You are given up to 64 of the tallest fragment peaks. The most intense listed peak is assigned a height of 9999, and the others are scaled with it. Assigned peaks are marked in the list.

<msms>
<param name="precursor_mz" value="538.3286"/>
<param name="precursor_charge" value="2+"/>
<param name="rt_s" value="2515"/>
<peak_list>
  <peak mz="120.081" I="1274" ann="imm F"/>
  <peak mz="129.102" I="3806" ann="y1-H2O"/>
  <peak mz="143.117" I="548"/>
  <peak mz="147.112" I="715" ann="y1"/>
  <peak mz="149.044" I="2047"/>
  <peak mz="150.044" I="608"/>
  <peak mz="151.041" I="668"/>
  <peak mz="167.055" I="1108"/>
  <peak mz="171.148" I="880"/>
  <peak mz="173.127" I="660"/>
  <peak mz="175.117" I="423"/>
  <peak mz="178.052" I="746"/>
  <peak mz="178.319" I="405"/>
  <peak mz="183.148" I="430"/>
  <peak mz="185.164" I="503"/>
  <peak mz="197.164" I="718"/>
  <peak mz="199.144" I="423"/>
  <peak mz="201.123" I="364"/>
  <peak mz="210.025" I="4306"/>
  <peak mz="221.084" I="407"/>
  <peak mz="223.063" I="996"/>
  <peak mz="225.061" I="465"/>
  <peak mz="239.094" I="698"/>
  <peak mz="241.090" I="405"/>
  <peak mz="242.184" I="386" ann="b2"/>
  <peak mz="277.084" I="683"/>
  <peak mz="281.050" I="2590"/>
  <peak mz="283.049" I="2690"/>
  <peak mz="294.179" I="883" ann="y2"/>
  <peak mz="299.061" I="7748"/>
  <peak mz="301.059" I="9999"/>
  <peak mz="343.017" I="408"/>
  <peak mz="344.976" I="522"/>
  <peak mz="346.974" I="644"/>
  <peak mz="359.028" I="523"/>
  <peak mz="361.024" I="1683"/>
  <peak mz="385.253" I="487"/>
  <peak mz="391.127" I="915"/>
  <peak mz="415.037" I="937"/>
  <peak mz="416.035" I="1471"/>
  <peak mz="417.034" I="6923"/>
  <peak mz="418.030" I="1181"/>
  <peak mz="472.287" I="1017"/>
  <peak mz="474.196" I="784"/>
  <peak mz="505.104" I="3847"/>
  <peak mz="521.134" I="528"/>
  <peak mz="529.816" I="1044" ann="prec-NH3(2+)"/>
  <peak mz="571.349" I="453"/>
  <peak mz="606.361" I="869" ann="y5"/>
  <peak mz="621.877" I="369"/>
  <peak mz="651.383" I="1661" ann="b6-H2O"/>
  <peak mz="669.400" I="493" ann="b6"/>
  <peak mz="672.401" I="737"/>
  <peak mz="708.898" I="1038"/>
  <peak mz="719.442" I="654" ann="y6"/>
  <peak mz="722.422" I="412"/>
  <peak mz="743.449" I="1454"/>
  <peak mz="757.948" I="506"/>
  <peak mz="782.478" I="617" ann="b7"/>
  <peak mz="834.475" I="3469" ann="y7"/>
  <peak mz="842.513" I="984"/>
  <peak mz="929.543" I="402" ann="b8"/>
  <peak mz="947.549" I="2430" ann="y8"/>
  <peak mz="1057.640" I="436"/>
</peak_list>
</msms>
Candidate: KIDIAQLFK
Confidence: 99%
Lower-ranked matches: -
Modifications: none; Precursor mass error: -1.0 ppm; Bond coverage: 7 of 8; Order not fixed by the main ion series: A5-Q6

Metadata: Digested with trypsin. Acquired on LTQ Orbitrap Elite with HCD.